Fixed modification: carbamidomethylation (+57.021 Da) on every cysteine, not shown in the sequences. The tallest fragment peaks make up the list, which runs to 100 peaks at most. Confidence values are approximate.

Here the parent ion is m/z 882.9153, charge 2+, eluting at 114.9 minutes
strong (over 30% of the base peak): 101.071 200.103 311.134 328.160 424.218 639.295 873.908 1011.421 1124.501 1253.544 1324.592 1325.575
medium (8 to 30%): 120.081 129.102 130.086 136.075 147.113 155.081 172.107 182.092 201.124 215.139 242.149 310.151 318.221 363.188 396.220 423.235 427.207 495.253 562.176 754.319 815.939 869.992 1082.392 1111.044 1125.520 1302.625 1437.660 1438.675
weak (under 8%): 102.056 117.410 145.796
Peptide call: QAQIAELQEDFESEK
Confidence: 0.99
Molecular formula: C75H117N19O30
Calculated monoisotopic mass: 1763.8214 Da
Share of listed intensity explained: 77%
Measured neutral mass: 1763.816 Da
Stretches of unproven order: Q1-A2, Q8-E9, F11-E12, S13-E14
Peak identities: 147.113 y1; 363.188 y3; 639.295 y5; 754.319 y6; 1011.421 y8; 1124.501 y9; 1253.544 y10; 1324.592 y11; 1437.660 y12; 200.103 b2; 328.160 b3; 129.102 y1-H2O; 130.086 y1-NH3; 182.092 b2-H2O; 310.151 b3-H2O; 311.134 b3-NH3; 423.235 b4-H2O; 424.218 b4-NH3; 495.253 b5-NH3; 101.071 a1; 172.107 a2; 873.908 prec-H2O++; 242.149 QI internal; 102.056 immonium E; 120.081 immonium F; 1438.675 y12 isotope

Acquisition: The biological source of the sample is Homo sapiens. Recorded for this sample: method: Q Exactive, LC-MS/MS. Fragmentation mode: HCD.